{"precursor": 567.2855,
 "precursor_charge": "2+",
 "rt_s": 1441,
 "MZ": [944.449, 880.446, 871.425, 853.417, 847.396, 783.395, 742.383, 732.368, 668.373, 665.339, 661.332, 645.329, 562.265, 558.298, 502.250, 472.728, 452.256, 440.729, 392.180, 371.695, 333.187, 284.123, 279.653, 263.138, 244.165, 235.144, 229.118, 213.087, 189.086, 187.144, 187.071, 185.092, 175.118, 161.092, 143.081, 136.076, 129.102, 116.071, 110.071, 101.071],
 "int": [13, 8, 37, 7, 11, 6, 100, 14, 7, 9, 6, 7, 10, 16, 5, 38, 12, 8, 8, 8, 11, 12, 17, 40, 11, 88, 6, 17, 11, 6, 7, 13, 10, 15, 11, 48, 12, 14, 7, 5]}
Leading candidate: YVEPSPQGTR - 90%
Mods: none
Monoisotopic mass: 1132.5513 Da
Precursor error: +4.5 ppm
Intensity explained: 61%
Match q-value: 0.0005
Precursor neutral mass: 1132.556 Da
Peptide ends: one end was not made by the enzyme
Order taken from the database: Y1-V2, P6-Q7, G8-T9
Identified fragments:
175.12,y1 +R
333.19,y3 +GT
558.30,y5 +PQ
279.65,y5^2
645.33,y6 +S
742.38,y7 +P
371.70,y7^2
871.43,y8 +E
263.14,b2 +YV
392.18,b3 +E
853.42,y8-H2O
235.14,a2
185.09,int. PS
229.12,int. VE
101.07,Imm-Q
136.08,Imm-Y

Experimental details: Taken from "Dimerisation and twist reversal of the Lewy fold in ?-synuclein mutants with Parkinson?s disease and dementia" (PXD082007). Taxonomy: Homo sapiens. Experimental condition: material: brain; extract: sarkosyl-insoluble fraction; clinical group: Parkinson's disease; method: label-free LC-MS/MS, Q Exactive Plus. The peptides result from digestion with trypsin. Spectra were acquired by HCD fragmentation.